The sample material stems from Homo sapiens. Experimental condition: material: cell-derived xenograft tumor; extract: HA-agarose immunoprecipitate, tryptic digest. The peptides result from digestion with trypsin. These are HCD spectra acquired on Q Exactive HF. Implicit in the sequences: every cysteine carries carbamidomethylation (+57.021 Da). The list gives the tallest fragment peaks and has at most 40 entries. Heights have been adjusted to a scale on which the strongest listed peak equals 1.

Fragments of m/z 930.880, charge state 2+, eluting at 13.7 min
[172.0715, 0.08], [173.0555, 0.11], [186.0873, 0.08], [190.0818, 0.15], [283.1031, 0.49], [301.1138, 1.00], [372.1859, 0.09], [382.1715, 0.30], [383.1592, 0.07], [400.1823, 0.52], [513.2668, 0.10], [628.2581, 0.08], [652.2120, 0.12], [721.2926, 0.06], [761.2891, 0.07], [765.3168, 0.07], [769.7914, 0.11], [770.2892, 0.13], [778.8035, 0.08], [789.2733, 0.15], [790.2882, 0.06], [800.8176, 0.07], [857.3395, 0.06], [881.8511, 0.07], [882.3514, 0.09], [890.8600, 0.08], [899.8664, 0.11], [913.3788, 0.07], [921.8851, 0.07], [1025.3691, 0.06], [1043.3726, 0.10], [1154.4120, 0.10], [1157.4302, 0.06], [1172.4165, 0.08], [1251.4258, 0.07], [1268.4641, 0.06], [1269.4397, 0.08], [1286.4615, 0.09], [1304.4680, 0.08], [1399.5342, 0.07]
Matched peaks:
| m/z | ion |
|---|---|
| 652.2120 | y5 |
| 789.2733 | y6 +H |
| 173.0555 | b2 +DG |
| 301.1138 | b3 +Q |
| 400.1823 | b4 +V |
| 513.2668 | b5 +I |
| 800.8176 | b14++ |
| 283.1031 | b3-H2O |
| 382.1715 | b4-H2O |
| 383.1592 | b4-NH3 |
| 372.1859 | a4 |
| 186.0873 | internal GQ |
Match: DGQVINETSQHHDDLE with an aluminium ion in place of three protons (+23.958 Da); the site is not settled
Estimated confidence: strong, 90%
From protein: Vimentin (VIM, P08670)
Protein positions: 451-466
Species: Homo sapiens
Neutral mass: 1859.745 Da